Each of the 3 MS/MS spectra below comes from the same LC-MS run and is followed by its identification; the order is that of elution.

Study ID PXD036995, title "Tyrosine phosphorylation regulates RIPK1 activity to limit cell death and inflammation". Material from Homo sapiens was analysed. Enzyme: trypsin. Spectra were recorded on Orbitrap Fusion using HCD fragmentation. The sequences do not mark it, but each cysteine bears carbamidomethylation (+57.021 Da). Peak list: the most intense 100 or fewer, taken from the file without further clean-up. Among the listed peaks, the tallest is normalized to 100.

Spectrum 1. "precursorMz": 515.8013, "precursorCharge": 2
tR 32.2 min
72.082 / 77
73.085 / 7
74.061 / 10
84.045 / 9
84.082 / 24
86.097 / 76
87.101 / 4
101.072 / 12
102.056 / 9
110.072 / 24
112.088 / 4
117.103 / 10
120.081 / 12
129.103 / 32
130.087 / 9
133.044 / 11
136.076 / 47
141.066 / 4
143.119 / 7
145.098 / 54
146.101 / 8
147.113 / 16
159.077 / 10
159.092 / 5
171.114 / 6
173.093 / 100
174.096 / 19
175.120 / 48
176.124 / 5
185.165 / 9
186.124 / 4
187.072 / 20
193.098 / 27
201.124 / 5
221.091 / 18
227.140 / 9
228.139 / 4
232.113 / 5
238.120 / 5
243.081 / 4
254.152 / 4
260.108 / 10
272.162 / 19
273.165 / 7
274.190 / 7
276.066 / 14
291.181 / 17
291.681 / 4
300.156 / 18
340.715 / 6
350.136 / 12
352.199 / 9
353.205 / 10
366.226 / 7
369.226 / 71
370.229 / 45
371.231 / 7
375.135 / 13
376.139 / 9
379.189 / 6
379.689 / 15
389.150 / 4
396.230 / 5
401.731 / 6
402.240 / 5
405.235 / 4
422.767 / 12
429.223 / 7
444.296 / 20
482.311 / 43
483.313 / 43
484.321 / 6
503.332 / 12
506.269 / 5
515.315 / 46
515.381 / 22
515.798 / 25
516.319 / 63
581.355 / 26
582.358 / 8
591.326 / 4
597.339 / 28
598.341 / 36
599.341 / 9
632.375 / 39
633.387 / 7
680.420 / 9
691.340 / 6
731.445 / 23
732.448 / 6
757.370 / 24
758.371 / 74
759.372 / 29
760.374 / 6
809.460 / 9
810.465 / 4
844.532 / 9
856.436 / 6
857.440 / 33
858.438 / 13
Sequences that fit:
1) GELVESLKR [98%]
Intensity explained: 26%; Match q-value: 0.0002; Measured neutral mass: 1029.588 Da
Matched peaks: 72.08 imm(V), 73.09 imm(V) iso1, 84.05 imm(E-H2O), 84.08 imm(K-NH3), 86.10 imm(L/I), 87.10 imm(L/I) iso1, 102.06 imm(E), 112.09 imm(R-NH3), 159.08 a2, 175.12 y1, 176.12 y1 iso1, 187.07 b2, 272.16 a3, 273.17 a3 iso1, 300.16 b3, 366.23 y6++, 422.77 y7++, 503.33 y4, 515.80 parent++, 632.38 y5, 731.45 y6, 732.45 y6 iso1, 844.53 y7
Another precursor seems to contribute: TAVCDIPPR, charge 2, m/z 514.77; its peaks: 173.09 b2, 369.23 y3, 482.31 y4, 597.34 y5, 757.37 y6, 856.44 y7

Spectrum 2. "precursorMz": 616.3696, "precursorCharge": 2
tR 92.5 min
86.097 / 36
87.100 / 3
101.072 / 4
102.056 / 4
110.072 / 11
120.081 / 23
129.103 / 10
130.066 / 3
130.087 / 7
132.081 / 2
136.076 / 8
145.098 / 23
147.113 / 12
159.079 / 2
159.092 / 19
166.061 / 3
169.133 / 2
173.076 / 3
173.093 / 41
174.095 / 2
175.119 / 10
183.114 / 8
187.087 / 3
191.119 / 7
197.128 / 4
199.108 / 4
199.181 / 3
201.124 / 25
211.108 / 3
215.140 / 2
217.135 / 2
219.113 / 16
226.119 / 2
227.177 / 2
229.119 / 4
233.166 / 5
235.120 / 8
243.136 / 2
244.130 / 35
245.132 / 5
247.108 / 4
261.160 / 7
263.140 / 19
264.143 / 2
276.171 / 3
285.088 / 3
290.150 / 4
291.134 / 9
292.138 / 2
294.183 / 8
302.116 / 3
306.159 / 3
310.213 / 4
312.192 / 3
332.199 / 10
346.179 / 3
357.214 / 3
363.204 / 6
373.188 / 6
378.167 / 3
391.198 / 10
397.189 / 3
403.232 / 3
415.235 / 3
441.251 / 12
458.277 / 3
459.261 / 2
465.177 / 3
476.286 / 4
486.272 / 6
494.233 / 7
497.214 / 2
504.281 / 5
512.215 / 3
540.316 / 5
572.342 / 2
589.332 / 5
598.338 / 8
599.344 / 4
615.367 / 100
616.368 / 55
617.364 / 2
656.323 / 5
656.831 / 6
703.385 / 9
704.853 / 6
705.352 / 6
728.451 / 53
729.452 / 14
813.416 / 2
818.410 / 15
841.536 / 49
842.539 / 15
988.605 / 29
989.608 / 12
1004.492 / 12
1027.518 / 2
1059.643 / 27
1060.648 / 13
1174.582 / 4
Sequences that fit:
1) TAAFLLPVIMR [99%]
Intensity explained: 56%; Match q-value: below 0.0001; Measured neutral mass: 1230.725 Da
Matched peaks: 86.10 imm(L/I), 87.10 imm(L/I) iso1, 120.08 imm(F), 145.10 a2, 169.13 int PV-CO, 173.09 b2, 174.10 b2 iso1, 175.12 y1, 191.12 int AF-CO, 197.13 int PV, 199.18 int LL-CO, 219.11 int AF, 226.12 b3-H2O, 227.18 int LL, 233.17 int FL-CO, 244.13 b3, 245.13 int IM, 261.16 int FL, 290.15 int AAF, 306.16 y2, 310.21 int LPV, 332.20 int AFL, 363.20 a4, 373.19 b4-H2O, 391.20 b4, 403.23 int AAFL, 476.29 a5, 486.27 b5-H2O, 504.28 b5, 598.34 y5-NH3, 599.34 y5-NH3 iso1, 616.37 parent++, 728.45 y6, 729.45 y6 iso1, 841.54 y7, 842.54 y7 iso1, 988.61 y8, 989.61 y8 iso1, 1059.64 y9, 1060.65 y9 iso1
Another precursor seems to contribute: EVWDYVFFK, charge 2, m/z 616.81; its peaks: 147.11 y1, 229.12 b2, 294.18 y2, 441.25 y3, 540.32 y4, 703.39 y5, 818.41 y6, 1004.49 y7

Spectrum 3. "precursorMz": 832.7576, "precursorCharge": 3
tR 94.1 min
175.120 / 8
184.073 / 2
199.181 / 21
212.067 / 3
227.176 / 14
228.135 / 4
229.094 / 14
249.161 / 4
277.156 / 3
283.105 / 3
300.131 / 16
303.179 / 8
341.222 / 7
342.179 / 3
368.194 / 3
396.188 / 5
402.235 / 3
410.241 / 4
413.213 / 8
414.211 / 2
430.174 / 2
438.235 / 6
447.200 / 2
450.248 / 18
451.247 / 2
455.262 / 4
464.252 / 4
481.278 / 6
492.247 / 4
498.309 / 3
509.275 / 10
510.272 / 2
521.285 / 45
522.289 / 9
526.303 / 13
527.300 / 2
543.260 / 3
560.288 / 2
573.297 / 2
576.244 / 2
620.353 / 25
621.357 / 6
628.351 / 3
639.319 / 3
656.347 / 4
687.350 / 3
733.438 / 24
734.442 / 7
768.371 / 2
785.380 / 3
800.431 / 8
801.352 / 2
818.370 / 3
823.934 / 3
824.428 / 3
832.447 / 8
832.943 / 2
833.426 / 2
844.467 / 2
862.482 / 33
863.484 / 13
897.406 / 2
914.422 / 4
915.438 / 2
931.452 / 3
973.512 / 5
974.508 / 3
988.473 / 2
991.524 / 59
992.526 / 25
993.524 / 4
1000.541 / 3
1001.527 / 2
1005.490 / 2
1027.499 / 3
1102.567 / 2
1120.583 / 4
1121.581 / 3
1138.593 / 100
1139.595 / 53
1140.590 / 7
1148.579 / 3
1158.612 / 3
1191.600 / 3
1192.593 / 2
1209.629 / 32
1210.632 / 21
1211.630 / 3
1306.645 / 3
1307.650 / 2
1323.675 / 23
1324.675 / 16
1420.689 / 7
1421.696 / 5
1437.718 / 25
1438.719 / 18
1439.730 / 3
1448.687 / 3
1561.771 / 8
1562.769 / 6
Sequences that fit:
1) IYSLDPSTQWFSATVINGNPASK [90%]
Intensity explained: 6%; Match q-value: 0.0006; Measured neutral mass: 2495.251 Da
Matched peaks: 249.16 a2, 277.16 b2, 402.24 y4, 450.25 y9++, 573.30 y6, 687.35 y7, 800.43 y8, 988.47 b9-NH3, 1000.54 y10, 1005.49 b9, 1158.61 y12
Another precursor seems to contribute: LLNNAFEELVAFQR, charge 2, m/z 832.45; its peaks: 175.12 y1, 227.18 b2, 303.18 y2, 341.22 b3, 455.26 b4, 521.29 y4, 526.30 b5, 620.35 y5, 733.44 y6, 862.48 y7, 931.45 b8, 991.52 y8, 1138.59 y9, 1209.63 y10, 1323.68 y11, 1437.72 y12